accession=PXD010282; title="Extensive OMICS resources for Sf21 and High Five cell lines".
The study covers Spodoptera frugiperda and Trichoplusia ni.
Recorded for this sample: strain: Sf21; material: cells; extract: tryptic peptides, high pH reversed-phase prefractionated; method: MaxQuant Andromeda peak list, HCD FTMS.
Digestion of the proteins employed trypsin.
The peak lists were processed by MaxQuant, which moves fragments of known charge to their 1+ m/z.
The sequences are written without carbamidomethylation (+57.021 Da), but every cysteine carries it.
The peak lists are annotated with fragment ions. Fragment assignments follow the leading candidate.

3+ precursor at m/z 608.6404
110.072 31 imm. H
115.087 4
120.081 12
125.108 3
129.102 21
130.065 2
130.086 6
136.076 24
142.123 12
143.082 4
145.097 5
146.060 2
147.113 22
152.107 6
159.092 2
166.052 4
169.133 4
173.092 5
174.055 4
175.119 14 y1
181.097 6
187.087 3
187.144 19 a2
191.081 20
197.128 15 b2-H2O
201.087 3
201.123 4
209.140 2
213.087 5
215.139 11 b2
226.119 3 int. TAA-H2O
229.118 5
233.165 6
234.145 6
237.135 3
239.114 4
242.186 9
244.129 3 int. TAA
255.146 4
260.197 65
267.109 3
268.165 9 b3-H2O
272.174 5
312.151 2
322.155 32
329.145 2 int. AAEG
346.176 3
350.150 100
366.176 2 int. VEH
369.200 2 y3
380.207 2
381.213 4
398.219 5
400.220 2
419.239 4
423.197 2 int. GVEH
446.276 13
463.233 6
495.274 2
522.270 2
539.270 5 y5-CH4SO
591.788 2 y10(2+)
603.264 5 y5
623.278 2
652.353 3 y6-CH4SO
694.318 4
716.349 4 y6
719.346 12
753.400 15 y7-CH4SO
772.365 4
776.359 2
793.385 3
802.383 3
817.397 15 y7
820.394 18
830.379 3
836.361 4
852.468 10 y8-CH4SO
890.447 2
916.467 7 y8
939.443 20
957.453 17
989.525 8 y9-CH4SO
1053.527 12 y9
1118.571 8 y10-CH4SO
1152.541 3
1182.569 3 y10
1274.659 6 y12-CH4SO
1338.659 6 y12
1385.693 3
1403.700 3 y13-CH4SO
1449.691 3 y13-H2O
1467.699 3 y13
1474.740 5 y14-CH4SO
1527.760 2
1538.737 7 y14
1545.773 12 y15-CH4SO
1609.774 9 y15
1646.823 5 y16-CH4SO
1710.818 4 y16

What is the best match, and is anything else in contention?
LTAAEGVEHVTISM(+15.99)GHR
Chance of being right: 99%

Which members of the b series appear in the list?
b2.

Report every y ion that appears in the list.
y1, y3, y5, y6, y7, y8, y9, y10, y12, y13, y14, y15 and y16.

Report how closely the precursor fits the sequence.
Calculated m/z: 608.6405; error: -0.1 ppm.